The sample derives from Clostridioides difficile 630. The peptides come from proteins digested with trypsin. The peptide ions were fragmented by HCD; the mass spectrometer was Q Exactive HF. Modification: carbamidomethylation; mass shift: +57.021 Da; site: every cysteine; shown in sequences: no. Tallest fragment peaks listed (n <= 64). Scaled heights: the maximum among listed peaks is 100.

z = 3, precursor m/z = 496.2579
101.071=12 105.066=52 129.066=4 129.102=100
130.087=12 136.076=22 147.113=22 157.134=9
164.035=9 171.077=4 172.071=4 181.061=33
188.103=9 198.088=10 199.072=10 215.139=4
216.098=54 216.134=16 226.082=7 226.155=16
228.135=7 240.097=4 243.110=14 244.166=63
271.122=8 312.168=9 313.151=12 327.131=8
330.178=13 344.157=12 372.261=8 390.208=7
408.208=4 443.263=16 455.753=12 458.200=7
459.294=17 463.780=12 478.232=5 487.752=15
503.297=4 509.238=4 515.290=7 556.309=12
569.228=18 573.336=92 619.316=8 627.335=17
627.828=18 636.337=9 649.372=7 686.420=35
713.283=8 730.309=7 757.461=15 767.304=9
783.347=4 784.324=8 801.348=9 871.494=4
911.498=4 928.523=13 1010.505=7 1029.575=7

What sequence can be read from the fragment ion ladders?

The precursor at m/z 496.2579 with charge 3+ has a neutral mass of 1485.752 Da.

y-ion ladder, read starting at the C-terminus, from H2O plus a proton (19.018):
y1 147.113: +128.095 = K
y2 244.166: +97.053 = P
y3 372.261: +128.095 = K
y4 459.294: +87.033 = S
y5 573.336: +114.042 = N
y6 686.420: +113.084 = L/I
y7 757.461: +71.041 = A
y8 871.494: +114.033 = N
y9 928.523: +57.029 = G
y10 1029.575: +101.052 = T
Last y ion to MH+: 457.18 = a stretch of undetermined residues

With a proton (1.007) as the starting point, the b ladder from the N-terminus reads:
b2 216.098: +215.091 = a gap, perhaps N + T, or Q + S
b3 344.157: +128.059 = Q
b4 458.200: +114.043 = N
b 730.309: +272.109 = a stretch of undetermined residues
b 801.348: +71.039 = A

Sequence with mass gaps: [215.091 Da]QNTGNALNSKPK. I and L are not distinguished.

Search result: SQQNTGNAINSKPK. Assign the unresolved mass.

SQ accounts for the 215.091 gap (calc. 215.091).
The peptide's calculated mass is 1485.754 Da.

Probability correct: 0.99
Assignments: immonium Q at 101.071, y1-H2O at 129.102, y1-NH3 at 130.087, y1 at 147.113, GN internal at 172.071, a2 at 188.103, b2-H2O at 198.088, b2-NH3 at 199.072, b2 at 216.098, SK internal at 216.134, y2-H2O at 226.155, IN internal at 228.135, QN internal at 243.110, y2 at 244.166, NSK-H2O internal at 312.168, b3-NH3 at 327.131, NSK internal at 330.178, b3 at 344.157, y3 at 372.261, INSK internal at 443.263, b4 at 458.200, y4 at 459.294, y10^2+ at 515.290, y5-NH3 at 556.309, y5 at 573.336, y12-H2O^2+ at 627.335, y12-NH3^2+ at 627.828, y12^2+ at 636.337, y6 at 686.420, b7-NH3 at 713.283, b7 at 730.309, y7 at 757.461, b8-H2O at 783.347, b8-NH3 at 784.324, b8 at 801.348, y8 at 871.494, y9-NH3 at 911.498, y9 at 928.523, y10 at 1029.575